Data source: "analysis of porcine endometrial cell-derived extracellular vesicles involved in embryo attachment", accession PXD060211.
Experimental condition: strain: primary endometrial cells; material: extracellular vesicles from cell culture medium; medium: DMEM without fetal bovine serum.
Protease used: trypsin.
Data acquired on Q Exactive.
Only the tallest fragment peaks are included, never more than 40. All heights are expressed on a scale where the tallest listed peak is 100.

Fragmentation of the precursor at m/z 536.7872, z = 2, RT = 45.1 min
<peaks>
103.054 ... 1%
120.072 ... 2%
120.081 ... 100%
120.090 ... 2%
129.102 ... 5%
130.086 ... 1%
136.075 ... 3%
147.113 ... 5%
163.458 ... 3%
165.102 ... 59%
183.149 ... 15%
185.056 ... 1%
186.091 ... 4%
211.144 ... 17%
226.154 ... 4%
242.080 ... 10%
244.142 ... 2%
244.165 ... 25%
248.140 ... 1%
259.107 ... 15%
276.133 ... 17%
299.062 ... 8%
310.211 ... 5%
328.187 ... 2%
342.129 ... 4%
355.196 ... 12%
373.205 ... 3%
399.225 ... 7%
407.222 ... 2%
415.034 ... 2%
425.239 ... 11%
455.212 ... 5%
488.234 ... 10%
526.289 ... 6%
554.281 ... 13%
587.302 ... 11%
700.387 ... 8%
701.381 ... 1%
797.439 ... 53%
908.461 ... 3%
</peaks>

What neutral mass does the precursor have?
Result 1071.560 Da; calc: (m/z − 1.00728) × 2.

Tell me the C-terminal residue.
Lysine, symbol K.

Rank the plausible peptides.
FQPLVDEPK (prob. 0.99)

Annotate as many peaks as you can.
120.081 (immonium F), 129.102 (y1-H2O), 130.086 (y1-NH3), 147.113 (y1), 183.149 (int(PL-CO)), 211.144 (int(PL)), 226.154 (y2-H2O), 244.165 (y2), 248.140 (a2), 259.107 (b2-NH3), 276.133 (b2), 310.211 (int(PLV)), 328.187 (int(LVD)), 342.129 (int(DEP)), 355.196 (y3-H2O), 373.205 (y3), 399.225 (y7 2+), 425.239 (int(PLVD)), 488.234 (y4), 554.281 (int(PLVDE)), 587.302 (y5), 700.387 (y6), 797.439 (y7)